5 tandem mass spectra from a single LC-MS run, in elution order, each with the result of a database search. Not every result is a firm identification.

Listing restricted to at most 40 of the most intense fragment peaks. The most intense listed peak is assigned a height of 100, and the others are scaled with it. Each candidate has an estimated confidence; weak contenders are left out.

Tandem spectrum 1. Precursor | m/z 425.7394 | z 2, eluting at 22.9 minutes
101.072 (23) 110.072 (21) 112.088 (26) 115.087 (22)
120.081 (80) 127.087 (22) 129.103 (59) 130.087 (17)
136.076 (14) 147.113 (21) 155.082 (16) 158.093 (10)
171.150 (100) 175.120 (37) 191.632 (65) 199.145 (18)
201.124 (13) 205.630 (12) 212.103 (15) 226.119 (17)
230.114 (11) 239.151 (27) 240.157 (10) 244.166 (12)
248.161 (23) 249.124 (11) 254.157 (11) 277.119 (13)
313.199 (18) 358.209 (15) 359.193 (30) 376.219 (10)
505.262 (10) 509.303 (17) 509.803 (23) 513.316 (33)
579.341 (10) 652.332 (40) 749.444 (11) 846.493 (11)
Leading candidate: VVFEQTK
Chance of being right: 95%
Monoisotopic mass: 849.4596 Da | Bonds covered: 5 of 6
Fragment matches: Q immonium (101.07) | F immonium (120.08) | y(1)-H2O (129.10) | y(1)-NH3 (130.09) | y(1) (147.11) | a(2) (171.15) | b(2) (199.15) | y(2) (248.16) | y(3)-H2O (358.21) | y(3)-NH3 (359.19) | y(3) (376.22) | y(4) (505.26) | y(5) (652.33)

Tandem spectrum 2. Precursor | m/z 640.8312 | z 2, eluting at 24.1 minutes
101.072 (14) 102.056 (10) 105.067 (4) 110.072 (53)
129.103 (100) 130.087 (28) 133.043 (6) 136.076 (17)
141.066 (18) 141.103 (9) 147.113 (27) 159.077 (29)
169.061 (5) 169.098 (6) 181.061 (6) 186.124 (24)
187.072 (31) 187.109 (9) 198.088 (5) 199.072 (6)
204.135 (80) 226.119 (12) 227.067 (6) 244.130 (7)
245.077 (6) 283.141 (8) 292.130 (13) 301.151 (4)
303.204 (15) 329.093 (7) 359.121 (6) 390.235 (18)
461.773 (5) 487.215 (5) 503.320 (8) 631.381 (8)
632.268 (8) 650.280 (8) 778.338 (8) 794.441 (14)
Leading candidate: GEGDKYQLSVGK
Chance of being right: 99%
Monoisotopic mass: 1279.6408 Da | Bonds covered: 9 of 11 | Protein's organism: Equus caballus
Fragment matches: Q immonium (101.07) | E immonium (102.06) | y(1)-H2O (129.10) | y(1)-NH3 (130.09) | Y immonium (136.08) | y(1) (147.11) | a(2) (159.08) | b(2)-H2O (169.06) | y(2)-H2O (186.12) | b(2) (187.07) | y(2)-NH3 (187.11) | y(2) (204.14) | internal DK (244.13) | internal YQ (292.13) | internal GDK (301.15) | y(3) (303.20) | b(4) (359.12) | y(4) (390.24) | y(8)^2 (461.77) | b(5) (487.22) | y(5) (503.32) | y(6) (631.38) | b(6)-H2O (632.27) | b(6) (650.28) | b(7) (778.34) | y(7) (794.44)

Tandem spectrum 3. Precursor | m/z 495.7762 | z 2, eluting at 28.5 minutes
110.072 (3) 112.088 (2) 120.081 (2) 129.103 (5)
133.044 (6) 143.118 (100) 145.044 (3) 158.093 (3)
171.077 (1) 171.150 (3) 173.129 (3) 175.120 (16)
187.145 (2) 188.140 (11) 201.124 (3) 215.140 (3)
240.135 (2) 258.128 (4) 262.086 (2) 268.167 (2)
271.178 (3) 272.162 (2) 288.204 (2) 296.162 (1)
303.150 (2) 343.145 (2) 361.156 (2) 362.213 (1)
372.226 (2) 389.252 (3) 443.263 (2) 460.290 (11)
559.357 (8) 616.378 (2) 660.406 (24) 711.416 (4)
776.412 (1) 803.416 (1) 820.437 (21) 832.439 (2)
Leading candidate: unknown

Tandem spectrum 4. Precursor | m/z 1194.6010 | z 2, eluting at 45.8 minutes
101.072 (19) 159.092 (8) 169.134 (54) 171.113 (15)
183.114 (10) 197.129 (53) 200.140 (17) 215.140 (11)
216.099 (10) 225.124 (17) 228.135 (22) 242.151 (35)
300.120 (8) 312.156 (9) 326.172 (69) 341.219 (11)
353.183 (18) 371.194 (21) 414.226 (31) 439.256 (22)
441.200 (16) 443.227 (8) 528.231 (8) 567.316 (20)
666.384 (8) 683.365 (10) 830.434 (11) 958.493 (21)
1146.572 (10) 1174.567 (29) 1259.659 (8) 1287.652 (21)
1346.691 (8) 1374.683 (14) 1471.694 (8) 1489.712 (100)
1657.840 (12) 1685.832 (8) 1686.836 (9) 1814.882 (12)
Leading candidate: AWRPTAFQSELSDPVELQVAGS
Chance of being right: 90%
Monoisotopic mass: 2387.1757 Da | Bonds covered: 10 of 21 | Protein's organism: Equus caballus
Fragment matches: Q immonium (101.07) | W immonium (159.09) | y(3)-H2O (216.10) | internal VAG (228.14) | internal SDP (300.12) | internal DPV (312.16) | internal PVE (326.17) | internal LQV (341.22) | internal ELQ-H2O (353.18) | internal ELQ (371.19) | b(3) (414.23) | internal PVEL (439.26) | internal DPVE (441.20) | y(5)-H2O (443.23) | internal PVELQ (567.32) | internal PVELQV (666.38) | b(6) (683.37) | b(7) (830.43) | b(8) (958.49) | a(10) (1146.57) | b(10) (1174.57) | a(11) (1259.66) | b(11) (1287.65) | a(12) (1346.69) | b(12) (1374.68) | b(13)-H2O (1471.69) | b(13) (1489.71) | a(15) (1657.84) | b(15) (1685.83) | b(15)+i (1686.84) | b(16) (1814.88)

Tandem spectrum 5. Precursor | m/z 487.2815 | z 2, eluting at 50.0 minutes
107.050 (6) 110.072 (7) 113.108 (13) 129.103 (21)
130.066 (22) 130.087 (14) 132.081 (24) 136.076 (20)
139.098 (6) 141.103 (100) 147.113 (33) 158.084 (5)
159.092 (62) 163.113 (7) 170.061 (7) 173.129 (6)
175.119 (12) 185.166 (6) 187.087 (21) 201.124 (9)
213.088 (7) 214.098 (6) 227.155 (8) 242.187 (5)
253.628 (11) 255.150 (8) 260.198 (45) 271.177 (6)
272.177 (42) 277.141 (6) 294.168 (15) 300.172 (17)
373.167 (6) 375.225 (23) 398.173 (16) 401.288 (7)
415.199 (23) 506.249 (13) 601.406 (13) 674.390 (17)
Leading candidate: LWWLDLK
Chance of being right: 60%
Fragment matches: y(1)-H2O (129.10) | y(1)-NH3 (130.09) | y(1) (147.11) | W immonium (159.09) | y(2)-H2O (242.19) | y(2) (260.20) | a(2) (272.18) | b(2) (300.17) | y(3) (375.23) | internal WLD (415.20) | y(5) (674.39)

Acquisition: Sample source (organism): Equus caballus. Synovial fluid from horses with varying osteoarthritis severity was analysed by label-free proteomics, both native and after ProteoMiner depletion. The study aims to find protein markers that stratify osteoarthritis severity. Recorded for this sample: material: synovial fluid; extract: native (no depletion). Digestion of the proteins employed trypsin. MS/MS acquired on Q Exactive.